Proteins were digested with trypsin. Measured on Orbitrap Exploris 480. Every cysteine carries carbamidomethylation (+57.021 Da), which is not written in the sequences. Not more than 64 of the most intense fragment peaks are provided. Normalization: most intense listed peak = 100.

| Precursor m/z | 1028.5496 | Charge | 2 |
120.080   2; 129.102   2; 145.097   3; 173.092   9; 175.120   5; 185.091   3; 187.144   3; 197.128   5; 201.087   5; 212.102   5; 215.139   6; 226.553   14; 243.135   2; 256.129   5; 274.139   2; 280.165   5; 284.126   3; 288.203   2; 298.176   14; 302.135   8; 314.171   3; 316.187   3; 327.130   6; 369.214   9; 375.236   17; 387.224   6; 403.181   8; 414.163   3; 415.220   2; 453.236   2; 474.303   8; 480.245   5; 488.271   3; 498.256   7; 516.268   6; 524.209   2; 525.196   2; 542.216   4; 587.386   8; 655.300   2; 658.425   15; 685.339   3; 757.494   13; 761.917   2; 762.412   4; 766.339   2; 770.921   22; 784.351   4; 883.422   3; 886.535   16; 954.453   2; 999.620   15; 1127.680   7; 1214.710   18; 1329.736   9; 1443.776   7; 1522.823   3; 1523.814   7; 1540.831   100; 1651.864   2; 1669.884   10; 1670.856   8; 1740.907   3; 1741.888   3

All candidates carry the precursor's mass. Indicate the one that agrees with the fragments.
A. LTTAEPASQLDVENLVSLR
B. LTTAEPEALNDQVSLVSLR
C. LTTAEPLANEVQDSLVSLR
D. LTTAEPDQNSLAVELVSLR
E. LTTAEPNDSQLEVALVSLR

Final answer: E, LTTAEPNDSQLEVALVSLR.

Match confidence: almost certain, 99%
Fragment matches:
- int. TA-CO, 145.097
- int. TA, 173.092
- y1, 175.120
- a2, 187.144
- b2-H2O, 197.128
- int. AE, 201.087
- int. PN, 212.102
- b2, 215.139
- int. LE, 243.135
- int. TTA-H2O, 256.129
- int. TTA, 274.139
- int. TAE-H2O, 284.126
- y2, 288.203
- b3-H2O, 298.176
- int. TAE, 302.135
- b3, 316.187
- int. PND, 327.130
- b4-H2O, 369.214
- y3, 375.236
- b4, 387.224
- int. TTAE, 403.181
- int. PNDS, 414.163
- y4, 474.303
- a5, 488.271
- b5-H2O, 498.256
- b5, 516.268
- y5, 587.386
- int. PNDSQL, 655.300
- y6, 658.425
- y7, 757.494
- y14-H2O++, 761.917
- y14-NH3++, 762.412
- y14++, 770.921
- y8, 886.535
- y9, 999.620
- y10, 1127.680
- y11, 1214.710
- y12, 1329.736
- y13, 1443.776
- y14-H2O, 1522.823
- y14-NH3, 1523.814
- y14, 1540.831
- y15-H2O, 1651.864
- y15, 1669.884
- y16, 1740.907